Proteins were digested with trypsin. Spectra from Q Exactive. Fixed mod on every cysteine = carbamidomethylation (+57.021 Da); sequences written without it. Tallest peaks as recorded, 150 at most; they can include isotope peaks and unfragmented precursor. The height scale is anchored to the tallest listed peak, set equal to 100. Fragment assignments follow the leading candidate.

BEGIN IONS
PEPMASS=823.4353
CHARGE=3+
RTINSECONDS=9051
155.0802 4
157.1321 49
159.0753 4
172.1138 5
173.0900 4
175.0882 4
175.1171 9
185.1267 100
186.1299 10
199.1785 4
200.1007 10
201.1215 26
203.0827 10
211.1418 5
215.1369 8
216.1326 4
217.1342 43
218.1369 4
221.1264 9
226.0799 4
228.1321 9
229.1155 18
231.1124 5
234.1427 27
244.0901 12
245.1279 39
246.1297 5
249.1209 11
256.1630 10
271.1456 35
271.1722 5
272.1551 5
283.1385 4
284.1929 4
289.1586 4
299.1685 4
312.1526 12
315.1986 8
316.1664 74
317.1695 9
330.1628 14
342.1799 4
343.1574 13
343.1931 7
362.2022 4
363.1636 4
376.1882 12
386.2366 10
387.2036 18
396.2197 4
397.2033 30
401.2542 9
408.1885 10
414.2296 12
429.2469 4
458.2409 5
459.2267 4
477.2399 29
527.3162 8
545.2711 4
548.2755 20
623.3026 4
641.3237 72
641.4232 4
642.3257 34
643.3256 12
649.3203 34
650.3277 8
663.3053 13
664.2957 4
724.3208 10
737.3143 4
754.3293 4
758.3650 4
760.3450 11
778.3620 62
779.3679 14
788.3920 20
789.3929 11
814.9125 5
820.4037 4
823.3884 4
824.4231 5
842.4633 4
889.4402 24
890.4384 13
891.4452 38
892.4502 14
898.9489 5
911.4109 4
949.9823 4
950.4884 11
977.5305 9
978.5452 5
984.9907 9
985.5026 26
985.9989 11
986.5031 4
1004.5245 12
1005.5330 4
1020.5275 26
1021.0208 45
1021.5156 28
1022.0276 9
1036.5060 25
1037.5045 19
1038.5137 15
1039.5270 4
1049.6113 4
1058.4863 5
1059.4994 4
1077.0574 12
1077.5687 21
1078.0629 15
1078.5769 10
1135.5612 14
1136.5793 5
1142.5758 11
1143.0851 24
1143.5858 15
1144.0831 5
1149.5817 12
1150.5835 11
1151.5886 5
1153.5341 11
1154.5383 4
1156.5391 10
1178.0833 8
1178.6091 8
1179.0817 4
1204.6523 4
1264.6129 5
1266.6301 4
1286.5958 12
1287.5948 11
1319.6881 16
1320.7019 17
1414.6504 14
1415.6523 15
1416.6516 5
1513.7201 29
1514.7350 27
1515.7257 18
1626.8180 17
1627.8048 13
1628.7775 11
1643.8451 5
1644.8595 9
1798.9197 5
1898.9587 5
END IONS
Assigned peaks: 157.1321 -> a2; 185.1267 -> b2; 186.1299 -> b2 isotope; 216.1326 -> y2-H2O; 234.1427 -> y2; 256.1630 -> internal LAA; 284.1929 -> internal GLI; 316.1664 -> b3; 317.1695 -> b3 isotope; 343.1931 -> internal ATGL; 362.2022 -> internal LFT; 387.2036 -> internal AMLA; 397.2033 -> y3; 401.2542 -> a4; 408.1885 -> internal PFY; 429.2469 -> b4; 641.3237 -> y5; 642.3257 -> y5 isotope; 643.3256 -> y5 2nd isotope; 788.3920 -> y6; 789.3929 -> y6 isotope; 842.4633 -> b9; 889.4402 -> y7; 890.4384 -> y7 isotope; 898.9489 -> y15++; 984.9907 -> y17++; 1020.5275 -> y18++; 1021.0208 -> y18++ isotope; 1021.5156 -> y18++ 2nd isotope; 1036.5060 -> y8; 1037.5045 -> y8 isotope; 1038.5137 -> y8 2nd isotope; 1077.0574 -> y19++; 1142.5758 -> y20++; 1143.0851 -> y20++ isotope; 1143.5858 -> y20++ 2nd isotope; 1144.0831 -> y20++ 3rd isotope; 1149.5817 -> y9; 1150.5835 -> y9 isotope; 1151.5886 -> y9 2nd isotope; 1178.0833 -> y21++; 1286.5958 -> y10; 1287.5948 -> y10 isotope; 1319.6881 -> b13; 1320.7019 -> b13 isotope; 1414.6504 -> y11; 1415.6523 -> y11 isotope; 1416.6516 -> y11 2nd isotope; 1513.7201 -> y12; 1514.7350 -> y12 isotope; 1515.7257 -> y12 2nd isotope; 1626.8180 -> y13
Best hit: IAMLAATGLIVQDLFTFPFYSK + a sodium ion in place of a proton (+21.982 Da) (site open), probability 90%